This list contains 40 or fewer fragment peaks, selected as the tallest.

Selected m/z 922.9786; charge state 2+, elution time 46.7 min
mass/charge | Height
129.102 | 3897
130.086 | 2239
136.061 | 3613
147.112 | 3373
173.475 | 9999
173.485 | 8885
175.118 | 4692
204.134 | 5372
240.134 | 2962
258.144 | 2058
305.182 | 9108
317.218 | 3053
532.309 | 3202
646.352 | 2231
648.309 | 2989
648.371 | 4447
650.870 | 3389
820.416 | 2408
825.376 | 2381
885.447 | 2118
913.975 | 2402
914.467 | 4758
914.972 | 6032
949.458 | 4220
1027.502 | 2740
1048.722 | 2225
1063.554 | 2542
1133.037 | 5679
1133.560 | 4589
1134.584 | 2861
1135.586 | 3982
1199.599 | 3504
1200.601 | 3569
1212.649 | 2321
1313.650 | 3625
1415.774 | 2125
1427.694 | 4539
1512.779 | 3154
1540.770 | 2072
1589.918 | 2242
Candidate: GGSEVDALRNSLNNLTGK
Confidence: 99%
Runners-up: none found
Modified residues: none
Molecular formula: C75H129N25O29
Calculated monoisotopic mass: 1843.9388 Da
Error: +2.1 ppm
Share of listed intensity explained: 45%
Backbone bonds with an ion: 8 of 17
Protein's organism: Alicyclobacillus acidoterrestris
Precursor neutral mass: 1843.943 Da
Order not shown by the fragments: G1-D6, A7-R9, N10-L12
Matched peaks:
129.102 → y1-H2O
130.086 → y1-NH3
147.112 → y1
204.134 → y2
305.182 → y3
532.309 → y5
646.352 → y6
650.870 → y12^2+
885.447 → b9
913.975 → prec-H2O^2+
914.467 → prec-NH3^2+
914.972 → prec-NH3^2+ M+1
1199.599 → b12
1200.601 → b12 M+1
1313.650 → b13
1427.694 → b14
1512.779 → a15
1540.770 → b15

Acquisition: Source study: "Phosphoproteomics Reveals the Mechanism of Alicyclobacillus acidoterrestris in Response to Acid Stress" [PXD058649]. Sample from Alicyclobacillus acidoterrestris. Cells ground in liquid nitrogen, lysed in urea buffer, TCA precipitated, trypsin digested, reduced and alkylated; phosphopeptides enriched; LC-MS/MS on Q Exactive HF. Recorded for this sample: material: cells; medium: AAM medium. The digest was prepared with trypsin. Fragmentation was carried out by HCD, with Q Exactive HF as the instrument.